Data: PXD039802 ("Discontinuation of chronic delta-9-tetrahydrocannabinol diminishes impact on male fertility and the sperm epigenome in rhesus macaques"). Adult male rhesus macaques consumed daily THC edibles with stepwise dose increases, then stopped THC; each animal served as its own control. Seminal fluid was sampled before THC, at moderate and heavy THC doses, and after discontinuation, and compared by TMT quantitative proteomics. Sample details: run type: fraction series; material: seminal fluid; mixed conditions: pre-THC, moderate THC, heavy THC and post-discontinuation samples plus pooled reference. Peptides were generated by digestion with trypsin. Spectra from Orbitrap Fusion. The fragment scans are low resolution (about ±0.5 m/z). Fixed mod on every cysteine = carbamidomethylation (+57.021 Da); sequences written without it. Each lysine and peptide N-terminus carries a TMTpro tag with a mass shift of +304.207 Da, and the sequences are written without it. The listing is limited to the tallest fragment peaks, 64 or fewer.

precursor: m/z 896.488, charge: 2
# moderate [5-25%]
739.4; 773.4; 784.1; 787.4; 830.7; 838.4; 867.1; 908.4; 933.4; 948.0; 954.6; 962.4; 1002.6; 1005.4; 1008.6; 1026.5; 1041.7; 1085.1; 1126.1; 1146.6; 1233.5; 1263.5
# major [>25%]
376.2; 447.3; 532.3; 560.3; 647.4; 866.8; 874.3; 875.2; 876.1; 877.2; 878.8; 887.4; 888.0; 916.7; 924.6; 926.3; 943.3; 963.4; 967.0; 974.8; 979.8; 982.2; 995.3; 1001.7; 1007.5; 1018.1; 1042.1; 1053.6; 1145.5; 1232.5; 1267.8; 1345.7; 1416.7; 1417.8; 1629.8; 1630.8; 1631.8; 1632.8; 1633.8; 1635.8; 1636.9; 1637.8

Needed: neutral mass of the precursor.
1790.961 Da, calculated as (m/z − 1.00728) × 2.

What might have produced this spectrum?
AALSGSYVNFGVFR
Assignment confidence: 0.99

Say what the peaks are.
y11 at 1232.5, y13 at 1416.7, y12 at 1345.7, prec-H2O++ at 887.4, y10 at 1145.5, b2 at 447.3, b8 at 1053.6, b4 at 647.4, y13 13C at 1417.8, b1 at 376.2, y8 at 1001.7, b3 at 560.3, a3 at 532.3, y8 13C at 1002.6, b7 at 954.6, y11 13C at 1233.5, y6 at 739.4, b6-H2O at 773.4, y7 at 838.4, y10 13C at 1146.6

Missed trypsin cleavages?
Zero missed sites.

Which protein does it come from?
Exportin 7 (XPO7, F6RT93), residues 841 to 854 (other genes whose proteins hold it: 1).

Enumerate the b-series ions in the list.
b1, b2, b3, b4, b7 and b8.

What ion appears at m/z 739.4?
m/z 739.4 is y6: the last 6 residues (NFGVFR), charge 1+.